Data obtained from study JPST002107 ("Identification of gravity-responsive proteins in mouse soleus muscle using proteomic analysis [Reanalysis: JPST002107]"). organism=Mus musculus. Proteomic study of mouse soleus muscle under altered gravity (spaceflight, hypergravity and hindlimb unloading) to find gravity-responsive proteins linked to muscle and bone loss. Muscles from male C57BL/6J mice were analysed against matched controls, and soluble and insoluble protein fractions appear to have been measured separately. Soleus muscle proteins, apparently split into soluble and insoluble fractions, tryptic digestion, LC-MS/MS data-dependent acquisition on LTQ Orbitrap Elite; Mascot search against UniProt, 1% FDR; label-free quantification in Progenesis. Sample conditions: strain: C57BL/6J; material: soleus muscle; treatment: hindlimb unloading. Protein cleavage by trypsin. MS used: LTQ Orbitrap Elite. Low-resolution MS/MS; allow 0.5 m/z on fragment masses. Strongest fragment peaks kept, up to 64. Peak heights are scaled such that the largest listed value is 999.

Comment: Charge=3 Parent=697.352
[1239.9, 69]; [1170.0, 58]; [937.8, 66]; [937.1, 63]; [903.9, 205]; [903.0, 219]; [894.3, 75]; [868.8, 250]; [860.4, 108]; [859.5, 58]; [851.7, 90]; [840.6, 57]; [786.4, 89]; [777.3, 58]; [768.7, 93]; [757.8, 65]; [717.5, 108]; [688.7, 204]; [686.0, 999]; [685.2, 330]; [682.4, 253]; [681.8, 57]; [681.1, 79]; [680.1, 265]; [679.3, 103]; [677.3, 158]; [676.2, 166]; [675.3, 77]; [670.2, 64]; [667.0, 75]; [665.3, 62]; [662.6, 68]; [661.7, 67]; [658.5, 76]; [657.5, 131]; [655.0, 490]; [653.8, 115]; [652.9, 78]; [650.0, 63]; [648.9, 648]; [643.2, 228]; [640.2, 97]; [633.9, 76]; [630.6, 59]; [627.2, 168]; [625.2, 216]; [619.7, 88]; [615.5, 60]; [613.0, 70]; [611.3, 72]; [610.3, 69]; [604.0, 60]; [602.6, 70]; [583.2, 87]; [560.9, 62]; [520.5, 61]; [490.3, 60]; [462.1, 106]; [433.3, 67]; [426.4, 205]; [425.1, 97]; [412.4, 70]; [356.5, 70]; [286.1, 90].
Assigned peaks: none
Peptide: no peptide assigned